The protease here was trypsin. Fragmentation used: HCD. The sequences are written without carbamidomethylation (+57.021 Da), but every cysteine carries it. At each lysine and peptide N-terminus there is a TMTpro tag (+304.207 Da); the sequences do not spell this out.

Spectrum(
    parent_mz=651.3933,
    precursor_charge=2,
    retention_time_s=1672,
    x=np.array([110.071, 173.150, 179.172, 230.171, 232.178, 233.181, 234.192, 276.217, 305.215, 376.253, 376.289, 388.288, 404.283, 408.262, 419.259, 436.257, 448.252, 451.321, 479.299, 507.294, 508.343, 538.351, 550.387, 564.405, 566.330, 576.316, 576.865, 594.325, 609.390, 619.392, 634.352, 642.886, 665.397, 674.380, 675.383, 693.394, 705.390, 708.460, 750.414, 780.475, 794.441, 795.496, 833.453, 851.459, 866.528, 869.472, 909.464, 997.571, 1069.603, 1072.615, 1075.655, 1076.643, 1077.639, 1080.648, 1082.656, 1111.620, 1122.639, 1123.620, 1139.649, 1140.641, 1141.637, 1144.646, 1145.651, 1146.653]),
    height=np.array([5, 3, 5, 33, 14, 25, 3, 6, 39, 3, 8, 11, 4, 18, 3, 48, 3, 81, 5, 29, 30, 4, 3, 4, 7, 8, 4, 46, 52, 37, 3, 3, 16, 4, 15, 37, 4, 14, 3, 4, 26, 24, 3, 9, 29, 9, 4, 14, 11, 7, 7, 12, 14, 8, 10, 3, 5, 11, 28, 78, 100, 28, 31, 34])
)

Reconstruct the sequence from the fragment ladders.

At charge 2+, a precursor m/z of 651.3933 gives a neutral mass of 1300.772 Da.

Here is the y series, read from the C-terminus and starting from water plus a proton (19.018):
y1 451.321: +432.303 = K(+304.21)
y2 508.343: +57.022 = G
y3 609.390: +101.047 = T
y4 708.460: +99.070 = V
y5 795.496: +87.036 = S
y6 866.528: +71.032 = A
Delta mass, final y ion to intact peptide (MH+): 435.25 = M with the terminal +304.21

b series, read from the N-terminus, beginning at a proton (1.007):
b1 436.257: +435.250 = M with the terminal +304.21
b2 507.294: +71.037 = A
b3 594.325: +87.031 = S
b4 693.394: +99.069 = V
b5 794.441: +101.047 = T
b6 851.459: +57.018 = G
From the final b ion to the full peptide (MH+, water subtracted): 432.31 = K(+304.21)

Result: MASVTGK, 1300.767 Da (calculated).

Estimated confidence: 0.99
Assignments: y1 at 451.321; y3 at 609.390; b1 at 436.257; b3 at 594.325; tag ion at 305.215; b4 at 693.394; y2 at 508.343; b2 at 507.294; y6 at 866.528; b5 at 794.441; y5 at 795.496; a1 at 408.262; a4 at 665.397; b4-H2O at 675.383; y4 at 708.460; b6 at 851.459; b3-H2O at 576.316; a3 at 566.330; a2 at 479.299; b6-H2O at 833.453